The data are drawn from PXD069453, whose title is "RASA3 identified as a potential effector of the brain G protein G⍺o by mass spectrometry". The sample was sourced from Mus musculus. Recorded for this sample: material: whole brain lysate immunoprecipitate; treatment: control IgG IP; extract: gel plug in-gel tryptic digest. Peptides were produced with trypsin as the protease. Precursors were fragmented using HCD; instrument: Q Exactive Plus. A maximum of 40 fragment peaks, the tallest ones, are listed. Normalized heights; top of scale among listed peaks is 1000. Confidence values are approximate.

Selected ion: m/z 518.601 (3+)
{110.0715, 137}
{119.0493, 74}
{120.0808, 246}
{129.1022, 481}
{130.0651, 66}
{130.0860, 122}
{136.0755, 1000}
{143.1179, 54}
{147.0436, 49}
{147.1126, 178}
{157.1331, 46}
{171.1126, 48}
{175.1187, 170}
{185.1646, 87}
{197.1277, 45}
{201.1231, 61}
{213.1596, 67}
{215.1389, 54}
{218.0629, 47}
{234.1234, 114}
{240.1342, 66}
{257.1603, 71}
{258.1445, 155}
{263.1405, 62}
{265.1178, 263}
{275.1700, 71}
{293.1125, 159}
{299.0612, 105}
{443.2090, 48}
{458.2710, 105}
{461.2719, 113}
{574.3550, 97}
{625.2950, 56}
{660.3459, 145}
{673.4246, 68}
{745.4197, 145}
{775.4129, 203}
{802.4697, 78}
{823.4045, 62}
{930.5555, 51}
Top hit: YEEAMKEVLSVQK, probability 99%
Formula: C68H112N16O23S
Calculated monoisotopic mass: 1552.7807 Da
Explained intensity: 59%
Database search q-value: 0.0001
From protein: Ankycorbin (Rai14, Q9EP71)
Residues whose order the peaks leave open: Y1-E2, E3-M5, S10-V11
Explained peaks: y1-H2O at 129.1022; y1-NH3 at 130.0860; Y immonium at 136.0755; y1 at 147.1126; VL-CO internal at 185.1646; LS internal at 201.1231; VL internal at 213.1596; y2-H2O at 257.1603; y2-NH3 at 258.1445; a2 at 265.1178; y2 at 275.1700; b2 at 293.1125; y4 at 461.2719; y5 at 574.3550; y6 at 673.4246; y7 at 802.4697; y8 at 930.5555